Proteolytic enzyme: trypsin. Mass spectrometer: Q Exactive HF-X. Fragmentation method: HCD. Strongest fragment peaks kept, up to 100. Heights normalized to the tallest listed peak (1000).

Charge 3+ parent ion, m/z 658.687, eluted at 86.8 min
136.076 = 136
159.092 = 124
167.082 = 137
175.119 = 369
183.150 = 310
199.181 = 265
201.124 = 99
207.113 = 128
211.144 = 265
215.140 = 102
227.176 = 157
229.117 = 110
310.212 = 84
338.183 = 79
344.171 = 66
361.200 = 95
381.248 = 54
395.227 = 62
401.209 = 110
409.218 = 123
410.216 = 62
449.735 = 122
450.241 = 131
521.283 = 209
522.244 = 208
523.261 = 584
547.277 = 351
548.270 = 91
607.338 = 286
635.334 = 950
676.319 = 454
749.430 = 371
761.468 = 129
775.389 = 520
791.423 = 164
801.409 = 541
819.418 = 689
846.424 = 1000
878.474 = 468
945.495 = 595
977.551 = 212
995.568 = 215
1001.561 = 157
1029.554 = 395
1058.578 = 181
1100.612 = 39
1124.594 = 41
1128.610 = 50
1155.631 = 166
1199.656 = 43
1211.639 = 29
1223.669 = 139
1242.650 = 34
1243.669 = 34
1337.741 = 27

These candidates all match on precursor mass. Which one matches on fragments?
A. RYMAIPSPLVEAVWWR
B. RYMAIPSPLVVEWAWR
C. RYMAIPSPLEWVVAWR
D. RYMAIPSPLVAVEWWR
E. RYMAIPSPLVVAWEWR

D, i.e. RYMAIPSPLVAVEWWR. The counts of b and y ions that match are 14 for A, 13 for B, 11 for C, 17 for D and 14 for E.

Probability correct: 0.99
Fragment annotation: 846.424 -> y6+; 635.334 -> b5+; 819.418 -> b7+; 945.495 -> y7+; 801.409 -> b7-H2O+; 775.389 -> y5+; 676.319 -> y4+; 1029.554 -> b9+; 175.119 -> y1+; 547.277 -> y3+; 183.150 -> internal IP-CO; 607.338 -> a5+; 211.144 -> internal IP; 521.283 -> y8-NH3++; 522.244 -> b4+; 1058.578 -> y8+; 1155.631 -> y9+; 791.423 -> a7+; 1001.561 -> a9+; 136.076 -> imm(Y); 450.241 -> b8-H2O++ M+1; 159.092 -> imm(W); 449.735 -> b8-H2O++; 229.117 -> internal VE; 401.209 -> b7-H2O++; 201.124 -> internal VE-CO; 361.200 -> y2+; 310.212 -> internal PLV; 344.171 -> y2-NH3+; 410.216 -> b7++; 395.227 -> internal IPSP; 381.248 -> internal PLVA; 1128.610 -> b10+; 1199.656 -> b11+; 1242.650 -> y10+